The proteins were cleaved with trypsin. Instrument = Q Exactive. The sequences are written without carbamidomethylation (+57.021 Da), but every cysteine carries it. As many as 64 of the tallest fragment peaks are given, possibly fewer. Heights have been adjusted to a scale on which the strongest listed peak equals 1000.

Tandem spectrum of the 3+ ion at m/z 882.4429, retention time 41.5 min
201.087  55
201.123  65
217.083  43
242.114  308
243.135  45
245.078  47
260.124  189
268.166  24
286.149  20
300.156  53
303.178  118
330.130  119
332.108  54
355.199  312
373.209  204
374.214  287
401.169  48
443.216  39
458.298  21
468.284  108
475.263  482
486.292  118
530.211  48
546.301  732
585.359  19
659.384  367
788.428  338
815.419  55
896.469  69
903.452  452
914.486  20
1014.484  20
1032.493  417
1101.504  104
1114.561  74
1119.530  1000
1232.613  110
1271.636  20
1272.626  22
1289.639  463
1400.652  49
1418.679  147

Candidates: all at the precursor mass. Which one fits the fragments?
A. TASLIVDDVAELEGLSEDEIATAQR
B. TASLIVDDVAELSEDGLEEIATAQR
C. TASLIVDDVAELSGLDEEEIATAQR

A fits best. The number of matched b and y ions is 19 for A, 15 for B and 15 for C.

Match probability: 0.99
Assigned peaks: 201.09: internal-AE; 201.12: internal-SL; 217.08: internal-SE; 242.11: b3-H2O; 243.14: internal-EL; 245.08: internal-ED; 260.12: b3; 286.15: y2-NH3; 300.16: internal-VAE; 303.18: y2; 330.13: internal-VDD; 332.11: internal-SED; 355.20: b4-H2O; 373.21: b4; 374.21: y3; 401.17: internal-DDVA; 443.22: internal-IVDD; 458.30: a5; 468.28: b5-H2O; 475.26: y4; 486.29: b5; 546.30: y5; 585.36: b6; 659.38: y6; 788.43: y7; 815.42: b8; 896.47: b9-H2O; 903.45: y8; 914.49: b9; 1014.48: y9-H2O; 1032.49: y9; 1114.56: b11; 1119.53: y10; 1232.61: y11; 1271.64: y12-H2O; 1289.64: y12; 1418.68: y13